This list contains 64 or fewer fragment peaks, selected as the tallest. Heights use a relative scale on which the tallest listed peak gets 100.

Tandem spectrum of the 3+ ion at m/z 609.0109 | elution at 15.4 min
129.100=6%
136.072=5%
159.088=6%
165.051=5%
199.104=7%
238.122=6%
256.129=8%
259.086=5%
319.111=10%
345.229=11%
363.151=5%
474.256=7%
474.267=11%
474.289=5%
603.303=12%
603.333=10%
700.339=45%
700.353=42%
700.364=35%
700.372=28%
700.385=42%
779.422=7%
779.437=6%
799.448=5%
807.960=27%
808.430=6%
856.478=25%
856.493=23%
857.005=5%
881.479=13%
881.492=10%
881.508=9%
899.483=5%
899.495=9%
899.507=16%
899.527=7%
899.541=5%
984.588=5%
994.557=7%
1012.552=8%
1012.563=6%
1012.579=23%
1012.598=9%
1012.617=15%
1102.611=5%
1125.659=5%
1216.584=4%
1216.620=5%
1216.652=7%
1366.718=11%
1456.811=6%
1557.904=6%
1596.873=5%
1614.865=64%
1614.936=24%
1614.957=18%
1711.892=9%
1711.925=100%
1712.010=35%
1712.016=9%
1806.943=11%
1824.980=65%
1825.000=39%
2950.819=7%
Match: IPGTVVRTSTIPEELGR (very strong)
Mods: none
Molecular formula: C79H137N23O26
Calculated mass: 1824.0105 Da
Precursor error: +0.2 ppm
Share of listed intensity explained: 43%
Backbone bonds with an ion: 10 of 16
Source protein: Probable phospholipid-transporting ATPase IIB (ATP9B, O43861)
Species: Homo sapiens
Stretches of unproven order: V5-R7, T8-T10, L15-R17
Assigned peaks:
  238.122 int. PGT-H2O
  256.129 int. PGT
  345.229 y3
  474.267 y4
  603.303 y5
  603.333 parent-NH3+++
  700.364 y6
  779.437 y14++
  799.448 y15-NH3++
  807.960 y15++
  856.478 y16++
  984.588 a10
  994.557 b10-H2O
  1012.579 b10
  1102.611 y10
  1125.659 b11
  1456.811 y13
  1557.904 y14
  1596.873 y15-H2O
  1614.865 y15
  1711.925 y16
  1825.000 parent

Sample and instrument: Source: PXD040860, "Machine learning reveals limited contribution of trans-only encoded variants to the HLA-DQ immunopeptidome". Organism of origin: Homo sapiens. Conditions of this sample: run type: fraction series; strain: IHW09060; material: HLA-homozygous B lymphoblastoid cells; medium: RPMI with 15% fetal bovine serum and sodium pyruvate; extract: HLA-DQ-bound peptides (SPVL3 antibody affinity eluate); fraction: RP-HPLC fraction 20. No protease was used to prepare these peptides. What were the spectra measured on? TripleTOF 5600.